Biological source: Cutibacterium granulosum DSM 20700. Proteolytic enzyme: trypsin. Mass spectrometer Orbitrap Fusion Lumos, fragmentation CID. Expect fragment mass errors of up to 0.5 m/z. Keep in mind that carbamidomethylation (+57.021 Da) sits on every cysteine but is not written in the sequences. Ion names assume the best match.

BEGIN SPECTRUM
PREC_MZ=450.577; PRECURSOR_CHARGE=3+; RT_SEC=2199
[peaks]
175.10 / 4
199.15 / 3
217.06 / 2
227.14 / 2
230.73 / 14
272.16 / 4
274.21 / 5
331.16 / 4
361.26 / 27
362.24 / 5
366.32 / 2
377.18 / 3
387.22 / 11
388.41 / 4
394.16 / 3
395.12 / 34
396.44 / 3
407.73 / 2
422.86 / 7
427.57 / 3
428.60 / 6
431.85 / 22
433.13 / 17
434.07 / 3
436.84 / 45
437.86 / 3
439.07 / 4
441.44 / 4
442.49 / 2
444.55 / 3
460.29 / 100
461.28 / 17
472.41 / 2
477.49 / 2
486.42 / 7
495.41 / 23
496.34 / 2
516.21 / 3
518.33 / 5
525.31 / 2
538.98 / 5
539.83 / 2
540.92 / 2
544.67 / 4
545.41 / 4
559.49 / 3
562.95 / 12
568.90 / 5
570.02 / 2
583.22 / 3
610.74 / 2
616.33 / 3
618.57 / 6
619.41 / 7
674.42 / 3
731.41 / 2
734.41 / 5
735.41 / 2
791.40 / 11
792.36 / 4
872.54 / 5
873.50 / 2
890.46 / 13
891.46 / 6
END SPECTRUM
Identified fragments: 175.10 [y1] | 230.73 [y4++] | 272.16 [b2] | 274.21 [y2] | 361.26 [y3] | 362.24 [y3 isotope] | 387.22 [b7-H2O++] | 436.84 [b8-H2O++] | 460.29 [y4] | 461.28 [y4 isotope] | 495.41 [b9++] | 518.33 [b4] | 538.98 [b10++] | 559.49 [y5] | 616.33 [y6] | 619.41 [b5] | 731.41 [y7] | 734.41 [b6] | 735.41 [b6 isotope] | 791.40 [b7] | 792.36 [b7 isotope] | 890.46 [b8] | 891.46 [b8 isotope]
Suggested sequence: DRFVTDGVVSVR
Certainty: 99%
Modified residues: none
Chemical formula: C58H96N18O19
Theoretical neutral mass: 1348.7099 Da
Bond coverage: 9 of 11
Source protein: Pyridoxamine 5'-phosphate oxidase putative domain-containing protein (H641_07932, U1GBM0)
Organism: Cutibacterium granulosum
Order not fixed by the main ion series: D1-R2, F3-V4